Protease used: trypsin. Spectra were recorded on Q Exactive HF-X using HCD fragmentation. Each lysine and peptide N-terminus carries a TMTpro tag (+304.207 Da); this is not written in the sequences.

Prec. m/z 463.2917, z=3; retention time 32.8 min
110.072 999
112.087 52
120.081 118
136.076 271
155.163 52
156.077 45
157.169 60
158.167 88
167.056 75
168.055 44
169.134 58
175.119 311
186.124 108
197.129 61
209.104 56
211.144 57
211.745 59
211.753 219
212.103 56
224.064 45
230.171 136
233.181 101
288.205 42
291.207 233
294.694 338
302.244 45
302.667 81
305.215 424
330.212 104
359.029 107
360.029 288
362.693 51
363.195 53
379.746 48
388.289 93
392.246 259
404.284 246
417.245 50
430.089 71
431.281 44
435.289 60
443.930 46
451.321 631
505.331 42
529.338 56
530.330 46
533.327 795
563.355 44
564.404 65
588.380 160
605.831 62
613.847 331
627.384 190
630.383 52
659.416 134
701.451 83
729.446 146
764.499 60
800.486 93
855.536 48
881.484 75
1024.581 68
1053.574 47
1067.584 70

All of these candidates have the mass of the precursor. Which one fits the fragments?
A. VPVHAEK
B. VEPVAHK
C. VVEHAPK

Result: B, VEPVAHK. b and y ions that find a matching peak: 2 for A, 12 for B and 2 for C.

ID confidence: near certain, 99%
Peak assignments:
y1: 451.321
y2: 588.380
y2²⁺: 294.694
y3: 659.416
y3²⁺: 330.212
y4²⁺: 379.746
y5: 855.536
b1: 404.284
b2: 533.327
b3: 630.383
b4: 729.446
b5: 800.486
a2: 505.331
a4: 701.451
internal-PV-CO: 169.134
internal-PV: 197.129
internal-AH: 209.104
imm H: 110.072
cleaved tag: 305.215